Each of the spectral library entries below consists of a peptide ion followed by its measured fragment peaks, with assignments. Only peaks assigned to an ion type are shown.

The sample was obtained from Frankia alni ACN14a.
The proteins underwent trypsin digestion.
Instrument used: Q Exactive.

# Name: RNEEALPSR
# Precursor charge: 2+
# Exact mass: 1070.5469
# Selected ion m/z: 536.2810
m/e,RelativeIntensity,ion
86.097,19,imm L/I
112.088,13,imm R-NH3
157.109,17,y1-H2O+
175.119,58,y1+
342.177,35,y3-NH3+
359.205,10,y3+
400.195,8,b3+
527.276,23,p-H2O++
527.769,100,p-NH3++
529.239,11,b4+
543.326,16,y5+
600.274,14,b5+
672.364,10,y6+
685.365,17,a6+
696.329,9,b6-NH3+
713.360,42,b6+
897.444,13,b8+
915.453,23,y8+
END
Chance of being right: 0.99

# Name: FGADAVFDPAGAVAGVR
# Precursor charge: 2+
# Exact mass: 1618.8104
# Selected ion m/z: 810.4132
m/e,RelativeIntensity,ion
120.081,21,imm F
169.098,5,PA internal
171.113,4,AV internal
175.119,15,y1+
187.071,4,AD internal
205.098,10,b2+
244.093,5,GAD internal
258.109,3,ADA internal
276.134,5,b3+
286.140,5,DAV internal
315.130,10,GADA internal
373.150,3,b4-H2O+
391.161,15,b4+
434.204,7,a5+
462.196,11,b5+
533.272,7,a6+
561.269,5,b6+
629.372,4,y7+
797.464,100,y9+
912.491,21,y10+
1059.560,43,y11+
1158.629,14,y12+
1229.673,4,y13+
END
Chance of being right: 0.99